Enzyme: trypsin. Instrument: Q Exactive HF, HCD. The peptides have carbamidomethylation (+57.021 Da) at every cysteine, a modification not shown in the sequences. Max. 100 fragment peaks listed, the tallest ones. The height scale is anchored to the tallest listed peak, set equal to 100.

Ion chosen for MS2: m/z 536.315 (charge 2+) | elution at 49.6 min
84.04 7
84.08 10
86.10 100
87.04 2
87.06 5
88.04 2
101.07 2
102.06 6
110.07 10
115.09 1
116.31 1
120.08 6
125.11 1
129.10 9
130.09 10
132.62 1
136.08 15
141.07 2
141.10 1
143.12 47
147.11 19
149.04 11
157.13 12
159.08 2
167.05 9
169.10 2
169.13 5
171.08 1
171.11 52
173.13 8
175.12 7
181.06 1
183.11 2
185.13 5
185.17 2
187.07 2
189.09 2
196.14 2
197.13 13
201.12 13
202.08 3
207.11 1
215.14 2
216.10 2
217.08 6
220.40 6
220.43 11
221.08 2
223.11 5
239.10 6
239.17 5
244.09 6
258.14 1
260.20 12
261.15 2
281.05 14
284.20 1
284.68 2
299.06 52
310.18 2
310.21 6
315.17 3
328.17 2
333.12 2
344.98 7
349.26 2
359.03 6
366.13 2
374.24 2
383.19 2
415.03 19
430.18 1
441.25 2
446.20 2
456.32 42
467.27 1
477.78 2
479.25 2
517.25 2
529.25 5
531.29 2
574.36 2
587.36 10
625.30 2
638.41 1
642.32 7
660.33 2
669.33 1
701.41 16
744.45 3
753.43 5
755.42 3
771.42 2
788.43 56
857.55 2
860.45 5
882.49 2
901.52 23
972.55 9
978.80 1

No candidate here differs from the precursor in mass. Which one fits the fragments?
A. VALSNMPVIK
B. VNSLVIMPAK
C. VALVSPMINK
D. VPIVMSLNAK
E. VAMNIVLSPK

A
b and y ions matched to peaks: 10 for A, 2 for B, 8 for C, 4 for D and 4 for E.

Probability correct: 99%
Fragment matches: 147.11 [y1] | 260.20 [y2] | 456.32 [y4] | 587.36 [y5] | 701.41 [y6] | 788.43 [y7] | 901.52 [y8] | 972.55 [y9] | 171.11 [b2] | 284.20 [b3] | 129.10 [y1-H2O] | 130.09 [y1-NH3] | 477.78 [y9-H2O(2+)] | 143.12 [a2] | 157.13 [internal AL-CO] | 169.13 [internal PV-CO] | 173.13 [internal LS-CO] | 183.11 [internal LS-H2O] | 185.13 [internal AL] | 197.13 [internal PV] | 201.12 [internal LS] | 202.08 [internal SN] | 310.21 [internal PVI] | 315.17 [internal LSN] | 328.17 [internal MPV] | 333.12 [internal SNM] | 430.18 [internal SNMP] | 446.20 [internal LSNM] | 84.08 [immonium K-NH3] | 86.10 [immonium L/I] | 87.06 [immonium N]